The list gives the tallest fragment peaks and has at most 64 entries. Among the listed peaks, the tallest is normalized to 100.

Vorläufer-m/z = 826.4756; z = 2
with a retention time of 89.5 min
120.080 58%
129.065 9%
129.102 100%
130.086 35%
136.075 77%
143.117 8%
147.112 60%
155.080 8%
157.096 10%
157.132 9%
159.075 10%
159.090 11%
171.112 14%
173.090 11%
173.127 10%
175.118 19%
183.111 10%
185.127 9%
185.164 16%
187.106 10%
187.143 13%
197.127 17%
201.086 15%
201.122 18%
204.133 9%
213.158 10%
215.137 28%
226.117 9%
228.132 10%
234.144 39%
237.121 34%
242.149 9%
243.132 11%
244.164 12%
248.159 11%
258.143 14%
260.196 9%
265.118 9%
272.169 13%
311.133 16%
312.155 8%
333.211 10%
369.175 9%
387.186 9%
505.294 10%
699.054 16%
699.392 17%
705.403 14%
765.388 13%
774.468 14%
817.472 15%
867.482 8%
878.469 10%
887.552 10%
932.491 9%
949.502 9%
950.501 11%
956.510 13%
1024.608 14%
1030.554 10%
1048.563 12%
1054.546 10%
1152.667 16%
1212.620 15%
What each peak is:
y1	147.112
y2	234.144
y3	333.211
y5	505.294
y8	774.468
y9	887.552
y10	1024.608
y12	1152.667
y15²⁺	705.403
b2	243.132
b4	387.186
b8	765.388
b9	878.469
b10	949.502
b11	1048.563
y1-H2O	129.102
y1-NH3	130.086
b3-H2O	312.155
b4-H2O	369.175
b11-H2O	1030.554
a2	215.137
int(GLG)	228.132
int(LGA)	242.149
int(LSG)	258.143
First choice: ELSGLGAHIAVVTAVSK (confidence 0.99)
Formula: C73H126N20O23; Share of listed intensity explained: 44%; Backbone bonds with an ion: 12 of 16; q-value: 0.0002; Precursor neutral mass: 1650.937 Da; Residues the ladder does not order: E1-L2, S3-G4, G6-A7, T13-A14

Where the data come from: The proteins had been digested by trypsin. Measured on Q Exactive Plus (HCD).